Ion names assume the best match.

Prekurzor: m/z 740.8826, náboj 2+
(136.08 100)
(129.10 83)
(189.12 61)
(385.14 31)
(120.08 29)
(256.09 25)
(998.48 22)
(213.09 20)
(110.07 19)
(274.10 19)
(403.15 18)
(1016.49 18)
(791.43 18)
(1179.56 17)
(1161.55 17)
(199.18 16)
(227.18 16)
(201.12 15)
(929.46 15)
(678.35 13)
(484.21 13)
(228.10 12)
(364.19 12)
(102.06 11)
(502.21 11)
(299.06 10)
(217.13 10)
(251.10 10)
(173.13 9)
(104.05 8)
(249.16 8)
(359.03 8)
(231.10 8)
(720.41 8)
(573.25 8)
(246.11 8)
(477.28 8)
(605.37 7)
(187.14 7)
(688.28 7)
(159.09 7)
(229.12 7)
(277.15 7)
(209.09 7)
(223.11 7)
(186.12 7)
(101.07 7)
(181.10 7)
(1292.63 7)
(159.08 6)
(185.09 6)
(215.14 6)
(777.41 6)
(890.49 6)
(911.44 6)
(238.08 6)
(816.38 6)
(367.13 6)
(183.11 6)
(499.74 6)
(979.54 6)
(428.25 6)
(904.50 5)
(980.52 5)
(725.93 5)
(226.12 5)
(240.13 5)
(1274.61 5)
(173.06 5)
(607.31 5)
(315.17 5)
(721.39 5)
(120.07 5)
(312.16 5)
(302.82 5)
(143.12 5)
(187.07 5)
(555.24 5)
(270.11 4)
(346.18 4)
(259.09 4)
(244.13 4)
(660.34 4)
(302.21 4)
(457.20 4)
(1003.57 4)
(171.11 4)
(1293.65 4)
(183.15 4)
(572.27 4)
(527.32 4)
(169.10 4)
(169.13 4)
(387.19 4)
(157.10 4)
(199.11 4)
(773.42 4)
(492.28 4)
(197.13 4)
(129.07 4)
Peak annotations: y2 +LG at 189.12 | y3 +L at 302.21 | y9 at 979.54 | b2 +DG at 173.06 | b3 +T at 274.10 | b4 +E at 403.15 | b5 +V at 502.21 | b6 +A at 573.25 | b7 +D at 688.28 | b8 +K at 816.38 | b9 +I at 929.46 | b10 +S at 1016.49 | b11 +Y at 1179.56 | b12 +L at 1292.63 | y2-H2O at 171.11 | y8-H2O at 890.49 | b3-H2O at 256.09 | b4-H2O at 385.14 | b5-H2O at 484.21 | b6-H2O at 555.24 | b9-H2O at 911.44 | b10-H2O at 998.48 | b10-H2O++ at 499.74 | b11-H2O at 1161.55 | b12-H2O at 1274.61 | a3 at 246.11 | int. GT at 159.08 | int. IS-CO at 173.13 | int. IS-H2O at 183.11 | int. AD at 187.07 | int. LL-CO at 199.18 | int. IS at 201.12 | int. TE-H2O at 213.09 | int. SY-CO at 223.11 | int. LL at 227.18 | int. EV at 229.12 | int. TE at 231.10 | int. DK at 244.13 | int. YL-CO at 249.16 | int. SY at 251.10 | int. YL at 277.15 | int. ADK at 315.17 | int. ISY-H2O at 346.18 | int. ISY at 364.19 | int. GTEV at 387.19 | int. ADKI at 428.25 | int. KISY at 492.28 | imm(E) at 102.06 | imm(Y) at 136.08
Potential peptides:
1) DGTEVADKISYLLG (confidence 99%)
PTMs: none
Elemental formula: C65H105N15O24
Mass error: +3.3 ppm
Share of listed intensity explained: 60%
Bond coverage: 11 of 13
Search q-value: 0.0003
Observed mass: 1479.751 Da

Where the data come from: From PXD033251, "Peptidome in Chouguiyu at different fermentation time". The sample under study is from Siniperca chuatsi. The study profiles the peptidome of Chouguiyu, a traditional fermented mandarin fish, after 0, 4 and 8 days of fermentation, with three samples per time point. It aims to identify ACE inhibitory peptides, their precursor proteins, and the microbes whose proteases may form them. Recorded for this sample: material: fermented fish (Chouguiyu); treatment: spontaneous fermentation; time: 8 days fermentation; extract: peptide extract (0.01 M HCl, ethanol deproteinised). Undigested sample; no protease applied. Precursors were fragmented using HCD; instrument: Q Exactive HF.